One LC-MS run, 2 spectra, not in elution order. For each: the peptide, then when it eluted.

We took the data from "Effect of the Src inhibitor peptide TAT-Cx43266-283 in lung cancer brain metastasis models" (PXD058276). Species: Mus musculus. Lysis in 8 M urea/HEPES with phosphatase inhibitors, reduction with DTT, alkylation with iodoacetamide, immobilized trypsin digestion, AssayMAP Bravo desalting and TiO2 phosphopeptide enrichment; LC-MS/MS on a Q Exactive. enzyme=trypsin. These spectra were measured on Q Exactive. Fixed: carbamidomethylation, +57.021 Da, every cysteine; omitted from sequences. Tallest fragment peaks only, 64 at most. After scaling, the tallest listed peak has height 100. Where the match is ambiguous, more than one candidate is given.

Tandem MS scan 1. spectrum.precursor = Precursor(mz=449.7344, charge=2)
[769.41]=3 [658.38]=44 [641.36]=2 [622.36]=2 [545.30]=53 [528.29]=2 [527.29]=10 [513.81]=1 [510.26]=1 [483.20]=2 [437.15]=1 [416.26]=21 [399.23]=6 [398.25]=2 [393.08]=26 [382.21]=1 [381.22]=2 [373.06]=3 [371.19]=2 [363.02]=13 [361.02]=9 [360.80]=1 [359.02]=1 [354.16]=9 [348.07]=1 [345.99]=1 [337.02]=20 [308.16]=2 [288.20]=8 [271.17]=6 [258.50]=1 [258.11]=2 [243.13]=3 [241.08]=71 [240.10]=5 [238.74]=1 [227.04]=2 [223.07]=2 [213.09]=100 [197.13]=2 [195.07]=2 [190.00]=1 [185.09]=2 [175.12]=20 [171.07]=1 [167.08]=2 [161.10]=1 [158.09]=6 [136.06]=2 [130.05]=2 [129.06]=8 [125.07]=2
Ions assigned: y1 +R = 175.12 | y2 +L = 288.20 | y3 +Q = 416.26 | y4 +E = 545.30 | y5 +L = 658.38 | b2 +(-17.03)-QE = 241.08 | b3 +L = 354.16 | b4 +E = 483.20 | y1-NH3 = 158.09 | y2-NH3 = 271.17 | y3-H2O = 398.25 | y3-NH3 = 399.23 | y4-H2O = 527.29 | y5-NH3 = 641.36 | y6-H2O = 769.41 | b2-H2O = 223.07 | a2 = 213.09 | internal EQ-H2O = 240.10 | internal EL = 243.13 | internal EQ = 258.11 | internal LEQ = 371.19
Peptide: (-17.03)-QELEQLR (almost certain, 99%)
tR = 60.5 min

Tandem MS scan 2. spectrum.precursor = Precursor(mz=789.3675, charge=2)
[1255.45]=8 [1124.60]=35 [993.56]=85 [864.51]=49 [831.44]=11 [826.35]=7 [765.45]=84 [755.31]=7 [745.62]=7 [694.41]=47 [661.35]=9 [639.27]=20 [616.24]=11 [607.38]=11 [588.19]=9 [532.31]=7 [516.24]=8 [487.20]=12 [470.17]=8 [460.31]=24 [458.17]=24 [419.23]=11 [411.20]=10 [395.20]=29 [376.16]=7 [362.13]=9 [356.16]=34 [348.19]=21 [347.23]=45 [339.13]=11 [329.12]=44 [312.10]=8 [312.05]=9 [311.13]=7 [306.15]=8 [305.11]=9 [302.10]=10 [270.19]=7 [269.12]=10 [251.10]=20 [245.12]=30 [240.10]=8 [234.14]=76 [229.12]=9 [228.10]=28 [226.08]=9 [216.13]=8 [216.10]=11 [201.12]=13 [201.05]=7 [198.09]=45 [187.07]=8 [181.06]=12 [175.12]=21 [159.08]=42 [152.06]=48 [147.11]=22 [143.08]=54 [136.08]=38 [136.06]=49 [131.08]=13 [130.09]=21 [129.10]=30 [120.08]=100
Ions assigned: y1 +K = 147.11 | y2 +S = 234.14 | y3 +L = 347.23 | y4 +L = 460.31 | y5 +F = 607.38 | y6 +S = 694.41 | y7 +A = 765.45 | y8 +V = 864.51 | y9 +E = 993.56 | y10 +M = 1124.60 | b2 +SA = 159.08 | y1-H2O = 129.10 | y1-NH3 = 130.09 | y2-H2O = 216.13 | y12-H3PO4++ = 661.35 | b3-H3PO4 = 228.10 | b4-H3PO4 = 356.16 | b5-H3PO4 = 487.20 | b6-H3PO4 = 616.24 | a2 = 131.08 | internal LS = 201.12 | internal EV = 229.12 | internal ASF = 306.15 | internal SFL = 348.19 | internal ASFL = 419.23 | Imm-F = 120.08
Peptide: SAS(+79.97)QMEVASFLLSK (almost certain, 98%)
tR = 70.2 min